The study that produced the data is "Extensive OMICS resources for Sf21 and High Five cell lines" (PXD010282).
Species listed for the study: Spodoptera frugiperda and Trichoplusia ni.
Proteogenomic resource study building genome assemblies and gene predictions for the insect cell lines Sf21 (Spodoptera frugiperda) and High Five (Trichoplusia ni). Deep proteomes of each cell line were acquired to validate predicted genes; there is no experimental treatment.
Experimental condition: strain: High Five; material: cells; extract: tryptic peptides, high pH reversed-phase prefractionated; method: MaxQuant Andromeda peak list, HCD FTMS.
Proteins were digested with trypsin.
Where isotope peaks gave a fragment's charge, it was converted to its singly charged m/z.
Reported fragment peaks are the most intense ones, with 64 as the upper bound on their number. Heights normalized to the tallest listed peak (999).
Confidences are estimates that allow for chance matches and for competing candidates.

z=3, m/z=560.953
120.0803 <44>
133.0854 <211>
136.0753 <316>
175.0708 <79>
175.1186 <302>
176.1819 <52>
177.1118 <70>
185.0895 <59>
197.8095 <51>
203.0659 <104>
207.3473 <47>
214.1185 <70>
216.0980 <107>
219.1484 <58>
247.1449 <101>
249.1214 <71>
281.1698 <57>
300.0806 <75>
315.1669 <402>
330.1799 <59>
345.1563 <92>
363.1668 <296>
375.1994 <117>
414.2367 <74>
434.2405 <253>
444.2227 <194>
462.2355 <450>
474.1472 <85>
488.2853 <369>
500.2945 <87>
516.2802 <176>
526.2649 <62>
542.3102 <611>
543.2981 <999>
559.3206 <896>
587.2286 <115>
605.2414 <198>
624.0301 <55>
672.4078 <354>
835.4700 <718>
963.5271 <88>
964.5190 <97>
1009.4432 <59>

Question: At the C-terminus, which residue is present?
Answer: Arginine, written R.

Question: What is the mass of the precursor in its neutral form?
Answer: 1679.837 Da, obtained as 3 × (m/z − 1.00728).

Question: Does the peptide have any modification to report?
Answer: Nope.

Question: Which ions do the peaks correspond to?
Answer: 175.12 y(1) +R, 375.20 y(3) +AE, 488.29 y(4) +L, 559.32 y(5) +A, 672.41 y(6) +L, 835.47 y(7) +Y, 963.53 y(8) +Q, 203.07 b(2) +DS, 605.24 b(6), 1009.44 b(9) +LQY, 300.08 b(3)-18, 474.15 b(5)-18, 587.23 b(6)-18, 175.07 a(2), 136.08 imm Y

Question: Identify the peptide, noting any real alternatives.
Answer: DSDSSLLQYLALAER, confident, 99%

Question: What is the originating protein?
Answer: Protein sel-1 homolog 1 isoform X1 (LOC113504919, A0A7E5WR41, Trichoplusia ni), residues 543 to 557.

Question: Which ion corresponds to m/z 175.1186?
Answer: m/z 175.1186 is identified as y(1), representing the last residue (R), charge 1+.

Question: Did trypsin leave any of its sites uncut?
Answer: Zero.